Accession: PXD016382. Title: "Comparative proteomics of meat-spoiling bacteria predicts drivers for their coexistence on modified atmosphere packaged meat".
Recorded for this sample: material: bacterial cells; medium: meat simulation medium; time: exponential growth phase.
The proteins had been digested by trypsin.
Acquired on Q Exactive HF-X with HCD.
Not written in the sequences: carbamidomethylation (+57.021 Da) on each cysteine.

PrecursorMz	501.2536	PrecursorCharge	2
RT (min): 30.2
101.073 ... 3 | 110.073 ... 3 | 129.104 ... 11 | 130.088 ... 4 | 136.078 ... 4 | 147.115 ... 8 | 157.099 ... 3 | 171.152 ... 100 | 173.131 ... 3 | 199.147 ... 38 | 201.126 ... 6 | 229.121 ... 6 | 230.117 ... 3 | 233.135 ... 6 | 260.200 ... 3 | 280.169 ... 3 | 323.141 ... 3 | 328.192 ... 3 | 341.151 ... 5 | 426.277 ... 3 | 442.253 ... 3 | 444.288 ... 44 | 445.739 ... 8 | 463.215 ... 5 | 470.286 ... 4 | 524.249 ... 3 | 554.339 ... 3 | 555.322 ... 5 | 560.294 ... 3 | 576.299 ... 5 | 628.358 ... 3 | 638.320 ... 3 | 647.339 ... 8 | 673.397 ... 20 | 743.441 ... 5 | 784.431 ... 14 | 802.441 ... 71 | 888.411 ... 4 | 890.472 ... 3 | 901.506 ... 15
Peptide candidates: {"IN[Ammonia-loss]GSAIQCR": "long shot"}
Fragment matches: 463.215 y3, 576.299 y4, 647.339 y5, 888.411 y8